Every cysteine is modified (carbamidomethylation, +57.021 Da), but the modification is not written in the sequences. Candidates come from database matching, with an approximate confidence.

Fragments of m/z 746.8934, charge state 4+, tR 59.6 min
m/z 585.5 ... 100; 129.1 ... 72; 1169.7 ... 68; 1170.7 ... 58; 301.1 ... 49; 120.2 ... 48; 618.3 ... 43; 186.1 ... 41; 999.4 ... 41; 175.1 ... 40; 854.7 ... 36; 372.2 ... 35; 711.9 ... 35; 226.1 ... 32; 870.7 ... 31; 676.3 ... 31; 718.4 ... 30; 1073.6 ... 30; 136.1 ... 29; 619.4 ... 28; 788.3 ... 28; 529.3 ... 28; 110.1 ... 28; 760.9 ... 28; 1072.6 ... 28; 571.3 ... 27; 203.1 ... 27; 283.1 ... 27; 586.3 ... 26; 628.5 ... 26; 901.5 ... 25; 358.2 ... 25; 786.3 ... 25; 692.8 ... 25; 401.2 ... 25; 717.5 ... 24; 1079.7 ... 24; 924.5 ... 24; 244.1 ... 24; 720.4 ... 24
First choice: VSNVAGDNACSGILTVKEPPSFLVKPER
Reliability: 0.90
Mods: only the fixed ones
Molecular formula: C130H214N36O42S
Precursor mass error: +0.3 ppm
Matched intensity: 46%
From protein: Titin (Ttn, A2ASS6)
Protein positions: 6199-6226
Protein's organism: Mus musculus
Neutral mass: 2983.544 Da
Order not fixed by the main ion series: V1-N3, V4-C10, S11-G12, L14-E18, P20-L23, P26-E27
Interpreted peaks: F immonium = 120.2; y1 = 175.1; b3-18 = 283.1; b3 = 301.1; a4 = 372.2; y3 = 401.2; y4 = 529.3; y10^2 = 585.5; y16^3 = 618.3; y5 = 628.5; y15^2 = 870.7; y18^2 = 999.4; y9 = 1072.6; y10 = 1169.7; y10+i = 1170.7

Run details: The sample originates from Mus musculus. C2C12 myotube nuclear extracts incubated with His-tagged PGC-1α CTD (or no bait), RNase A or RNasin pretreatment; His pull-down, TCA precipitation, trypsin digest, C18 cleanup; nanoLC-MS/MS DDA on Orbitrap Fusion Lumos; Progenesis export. Proteins were digested with trypsin. The fragment scans are low resolution (about ±0.5 m/z).